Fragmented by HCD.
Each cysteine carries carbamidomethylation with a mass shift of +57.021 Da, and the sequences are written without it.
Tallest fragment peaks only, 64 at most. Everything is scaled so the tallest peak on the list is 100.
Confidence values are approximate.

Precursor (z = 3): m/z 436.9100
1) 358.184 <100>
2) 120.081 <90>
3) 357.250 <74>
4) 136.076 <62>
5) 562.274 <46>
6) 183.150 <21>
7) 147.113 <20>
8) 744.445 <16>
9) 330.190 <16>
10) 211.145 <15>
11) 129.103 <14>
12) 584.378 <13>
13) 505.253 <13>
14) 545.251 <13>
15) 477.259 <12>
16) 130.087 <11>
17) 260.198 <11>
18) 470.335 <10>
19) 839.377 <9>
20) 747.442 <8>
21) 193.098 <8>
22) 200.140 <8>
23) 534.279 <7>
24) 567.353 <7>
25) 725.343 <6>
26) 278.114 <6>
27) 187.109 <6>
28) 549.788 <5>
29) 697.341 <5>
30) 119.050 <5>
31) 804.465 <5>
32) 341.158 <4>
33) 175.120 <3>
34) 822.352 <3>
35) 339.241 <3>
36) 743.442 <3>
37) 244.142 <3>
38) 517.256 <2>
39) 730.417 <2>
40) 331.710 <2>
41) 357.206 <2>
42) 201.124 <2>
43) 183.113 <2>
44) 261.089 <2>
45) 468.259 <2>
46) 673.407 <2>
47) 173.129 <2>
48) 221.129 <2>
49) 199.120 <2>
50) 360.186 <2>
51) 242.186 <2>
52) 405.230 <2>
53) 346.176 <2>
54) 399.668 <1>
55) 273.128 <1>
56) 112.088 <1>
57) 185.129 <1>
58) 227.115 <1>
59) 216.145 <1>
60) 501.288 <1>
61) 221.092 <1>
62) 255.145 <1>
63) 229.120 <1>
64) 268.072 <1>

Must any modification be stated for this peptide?
None.

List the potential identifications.
RSNFGYNIPLK - probable, 90%

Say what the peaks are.
112.088 (immonium R-NH3) | 120.081 (immonium F) | 129.103 (y1-H2O) | 130.087 (y1-NH3) | 136.076 (immonium Y) | 147.113 (y1) | 183.150 (int. IP-CO) | 193.098 (int. GY-CO) | 211.145 (int. IP) | 216.145 (a2) | 221.092 (int. GY) | 227.115 (b2-NH3) | 242.186 (y2-H2O) | 244.142 (b2) | 260.198 (y2) | 273.128 (b5-NH3++) | 278.114 (int. YN) | 330.190 (a3) | 339.241 (y3-H2O) | 341.158 (b3-NH3) | 357.250 (y3) | 358.184 (b3) | 470.335 (y4) | 477.259 (a4) | 505.253 (b4) | 534.279 (a5) | 545.251 (b5-NH3) | 562.274 (b5) | 567.353 (y5-NH3) | 584.378 (y5) | 697.341 (a6) | 725.343 (b6) | 730.417 (y6-NH3) | 747.442 (y6) | 804.465 (y7) | 822.352 (b7-NH3) | 839.377 (b7)

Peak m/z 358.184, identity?
m/z 358.184 = b3; the first 3 residues (RSN), charge 1+.

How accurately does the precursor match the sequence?
m/z (calc) = 436.9068; error = +7.3 ppm.